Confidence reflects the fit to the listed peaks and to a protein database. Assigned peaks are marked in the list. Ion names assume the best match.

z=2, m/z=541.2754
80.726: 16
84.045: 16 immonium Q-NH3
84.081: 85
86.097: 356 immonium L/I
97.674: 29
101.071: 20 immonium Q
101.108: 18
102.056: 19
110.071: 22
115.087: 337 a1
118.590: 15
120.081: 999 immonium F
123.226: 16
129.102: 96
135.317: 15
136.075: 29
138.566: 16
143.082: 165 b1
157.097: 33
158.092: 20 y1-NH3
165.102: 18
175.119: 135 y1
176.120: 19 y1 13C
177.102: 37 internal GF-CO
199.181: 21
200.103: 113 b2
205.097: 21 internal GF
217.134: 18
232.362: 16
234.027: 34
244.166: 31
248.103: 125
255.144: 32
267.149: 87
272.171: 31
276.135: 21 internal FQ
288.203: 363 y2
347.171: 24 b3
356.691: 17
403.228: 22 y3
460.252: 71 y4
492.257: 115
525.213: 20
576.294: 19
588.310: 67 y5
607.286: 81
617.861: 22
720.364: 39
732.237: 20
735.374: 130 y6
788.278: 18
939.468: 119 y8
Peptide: [+43.0058]-VGFFQGDIR (0.99)
Mods: carbamylation on the N-terminus
Precursor error: +0.9 ppm

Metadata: The material is from Homo sapiens. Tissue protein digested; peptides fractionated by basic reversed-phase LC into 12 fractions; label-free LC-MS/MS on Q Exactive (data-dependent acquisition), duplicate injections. The sample: material: lung tissue; clinical group: adjacent non-tumor lung; method: label-free LC-MS/MS, Q Exactive, basic reversed-phase fractionation; fraction: bRPLC fraction 08. Proteins were proteolysed with trypsin. The fragments were produced by HCD.